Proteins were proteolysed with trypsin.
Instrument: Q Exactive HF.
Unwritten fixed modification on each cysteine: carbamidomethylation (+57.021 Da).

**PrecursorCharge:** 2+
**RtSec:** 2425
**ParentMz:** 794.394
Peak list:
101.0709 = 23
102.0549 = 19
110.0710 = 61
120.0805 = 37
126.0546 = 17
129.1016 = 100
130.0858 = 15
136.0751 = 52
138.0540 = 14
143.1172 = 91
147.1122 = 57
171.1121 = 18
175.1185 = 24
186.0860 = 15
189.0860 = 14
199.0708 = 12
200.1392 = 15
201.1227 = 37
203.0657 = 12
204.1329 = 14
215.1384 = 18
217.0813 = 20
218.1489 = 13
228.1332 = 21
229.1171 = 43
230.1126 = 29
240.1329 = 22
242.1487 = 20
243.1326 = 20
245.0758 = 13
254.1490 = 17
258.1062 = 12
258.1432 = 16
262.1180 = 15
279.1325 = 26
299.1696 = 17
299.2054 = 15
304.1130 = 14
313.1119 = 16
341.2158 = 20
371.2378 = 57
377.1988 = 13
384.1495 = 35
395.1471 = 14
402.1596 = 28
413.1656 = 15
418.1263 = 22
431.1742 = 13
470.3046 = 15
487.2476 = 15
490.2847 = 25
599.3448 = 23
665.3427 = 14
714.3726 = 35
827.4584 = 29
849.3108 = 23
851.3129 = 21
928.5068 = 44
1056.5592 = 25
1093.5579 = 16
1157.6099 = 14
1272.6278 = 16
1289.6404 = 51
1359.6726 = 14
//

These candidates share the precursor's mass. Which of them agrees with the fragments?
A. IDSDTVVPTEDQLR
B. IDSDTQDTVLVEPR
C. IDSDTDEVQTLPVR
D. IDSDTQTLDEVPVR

It's D: IDSDTQTLDEVPVR. Matching the b and y ions to the spectrum gives 7 for A, 8 for B, 8 for C and 13 for D.

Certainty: 0.99
Fragment annotation:
101.0709 → immonium Q
102.0549 → immonium E
175.1185 → y_1
201.1227 → a_2
229.1171 → b_2
304.1130 → int(SDT)
371.2378 → y_3
413.1656 → b_4-18
431.1742 → b_4
470.3046 → y_4
599.3448 → y_5
714.3726 → y_6
827.4584 → y_7
928.5068 → y_8
1056.5592 → y_9
1157.6099 → y_10
1272.6278 → y_11
1359.6726 → y_12